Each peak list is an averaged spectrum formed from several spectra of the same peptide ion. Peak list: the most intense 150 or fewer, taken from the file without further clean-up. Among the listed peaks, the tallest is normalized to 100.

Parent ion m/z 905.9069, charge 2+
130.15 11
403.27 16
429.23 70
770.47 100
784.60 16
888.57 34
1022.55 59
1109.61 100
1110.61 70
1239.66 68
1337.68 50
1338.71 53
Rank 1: QDMVVESHDYGFEVR (90%)
Modified residues: none | Elemental formula: C78H115N21O27S | Explained intensity: 64% | Order not shown by the fragments: Q1-D2, M3-V4, V5-E6, H8-D9, Y10-F12, E13-R15
Fragment annotation: y9 1109.61, y6 770.47, y9 13C 1110.61, y8 1022.55, y11 1337.68, y13(2+) 784.60, y3 403.27

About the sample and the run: The sample analysed here came from Zea mays. Fragmentation method: HCD. Expect fragment mass errors of up to 0.5 m/z.